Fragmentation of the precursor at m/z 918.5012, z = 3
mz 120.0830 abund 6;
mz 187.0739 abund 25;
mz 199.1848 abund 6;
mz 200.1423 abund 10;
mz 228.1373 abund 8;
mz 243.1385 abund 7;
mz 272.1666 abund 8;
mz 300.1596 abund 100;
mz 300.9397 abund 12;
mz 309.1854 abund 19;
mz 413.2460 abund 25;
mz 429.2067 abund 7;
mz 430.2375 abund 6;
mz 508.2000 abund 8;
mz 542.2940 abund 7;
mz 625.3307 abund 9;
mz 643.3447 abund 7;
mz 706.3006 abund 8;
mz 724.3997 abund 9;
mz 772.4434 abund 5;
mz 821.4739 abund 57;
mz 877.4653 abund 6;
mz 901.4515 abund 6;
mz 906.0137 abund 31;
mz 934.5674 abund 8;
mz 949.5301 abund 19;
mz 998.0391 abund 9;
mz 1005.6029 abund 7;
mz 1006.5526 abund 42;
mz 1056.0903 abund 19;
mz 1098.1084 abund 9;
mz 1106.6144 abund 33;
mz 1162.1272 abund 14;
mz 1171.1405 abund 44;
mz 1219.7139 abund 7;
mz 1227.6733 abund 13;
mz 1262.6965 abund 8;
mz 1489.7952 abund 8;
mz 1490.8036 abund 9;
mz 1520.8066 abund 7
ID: DALIETVNSPQGTAHTLAIPGHQIAAK, highly likely, 90%
Calculated monoisotopic mass: 2752.4508 Da
Precursor error: +11.2 ppm
Explained intensity: 79%
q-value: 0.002
Order not shown by the fragments: D1-A2, P10-L17, P20-K27
Fragment annotation: 821.4739 (y8), 934.5674 (y9), 1005.6029 (y10), 906.0137 (y18^2), 949.5301 (y19^2), 1006.5526 (y20^2), 1056.0903 (y21^2), 1106.6144 (y22^2), 1171.1405 (y23^2), 1227.6733 (y24^2), 187.0739 (b2), 300.1596 (b3), 413.2460 (b4), 542.2940 (b5), 643.3447 (b6), 200.1423 (y2-18), 998.0391 (y20-17^2), 1098.1084 (y22-17^2), 1162.1272 (y23-18^2), 625.3307 (b6-18), 724.3997 (b7-18), 272.1666 (a3), 243.1385 (int IE)

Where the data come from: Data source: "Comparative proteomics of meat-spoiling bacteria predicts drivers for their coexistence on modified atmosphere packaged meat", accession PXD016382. Digestion: trypsin. Acquisition details: instrument Q Exactive HF-X, fragmentation HCD.